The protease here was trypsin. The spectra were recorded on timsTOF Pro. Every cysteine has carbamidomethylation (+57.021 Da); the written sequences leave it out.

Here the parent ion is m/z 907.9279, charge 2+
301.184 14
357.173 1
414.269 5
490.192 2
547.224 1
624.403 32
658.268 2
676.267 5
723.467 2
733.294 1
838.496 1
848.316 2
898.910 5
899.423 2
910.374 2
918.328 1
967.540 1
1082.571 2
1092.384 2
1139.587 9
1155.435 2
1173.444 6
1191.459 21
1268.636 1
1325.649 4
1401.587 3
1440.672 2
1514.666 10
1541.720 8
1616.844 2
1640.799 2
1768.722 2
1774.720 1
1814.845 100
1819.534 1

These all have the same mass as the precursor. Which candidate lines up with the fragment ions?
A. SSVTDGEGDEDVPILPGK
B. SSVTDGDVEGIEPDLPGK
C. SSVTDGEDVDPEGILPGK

Best fit: A
Counting the matched b and y ions gives 20 for A, 9 for B and 11 for C.

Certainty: confident
Peaks accounted for: y3 (301.184), b4-H2O (357.173), y4 (414.269), b6 (547.224), y6 (624.403), b7-H2O (658.268), b7 (676.267), y7 (723.467), b8 (733.294), y8 (838.496), b9 (848.316), prec-H2O++ (898.910), prec-NH3++ (899.423), y9 (967.540), y10 (1082.571), b11 (1092.384), y11 (1139.587), b12-H2O (1173.444), b12 (1191.459), y12 (1268.636), y13 (1325.649), b14 (1401.587), y14 (1440.672), b15 (1514.666), y15 (1541.720), y16 (1640.799), prec (1814.845)